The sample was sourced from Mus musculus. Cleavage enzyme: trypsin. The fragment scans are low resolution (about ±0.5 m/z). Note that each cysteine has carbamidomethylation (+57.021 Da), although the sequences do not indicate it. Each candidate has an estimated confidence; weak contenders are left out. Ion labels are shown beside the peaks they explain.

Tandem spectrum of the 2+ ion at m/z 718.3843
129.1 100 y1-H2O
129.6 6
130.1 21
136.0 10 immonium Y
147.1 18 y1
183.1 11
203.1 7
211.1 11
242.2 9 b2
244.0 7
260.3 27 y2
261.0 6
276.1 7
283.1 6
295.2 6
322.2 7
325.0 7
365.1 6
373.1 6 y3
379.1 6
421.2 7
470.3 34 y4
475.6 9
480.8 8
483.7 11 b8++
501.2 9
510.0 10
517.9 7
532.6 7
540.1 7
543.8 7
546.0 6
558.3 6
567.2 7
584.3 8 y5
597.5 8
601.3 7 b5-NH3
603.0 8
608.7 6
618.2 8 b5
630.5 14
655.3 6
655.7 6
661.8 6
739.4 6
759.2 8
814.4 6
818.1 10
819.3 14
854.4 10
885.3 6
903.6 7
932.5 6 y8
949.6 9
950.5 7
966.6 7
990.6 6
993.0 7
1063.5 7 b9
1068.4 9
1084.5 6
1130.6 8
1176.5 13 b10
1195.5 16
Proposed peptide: LKDM(+15.99)NYANPIIK, secure, 99%
Modifications: oxidation on M4
Formula: C64H106N16O19S
Calculated mass: 1434.7541 Da
Precursor mass error: -0.0 ppm
Explained intensity: 40%
Bonds covered: 8 of 11
Protein: Complement C5 (C5, P06684)
Location: 1265-1276
Precursor neutral mass: 1434.754 Da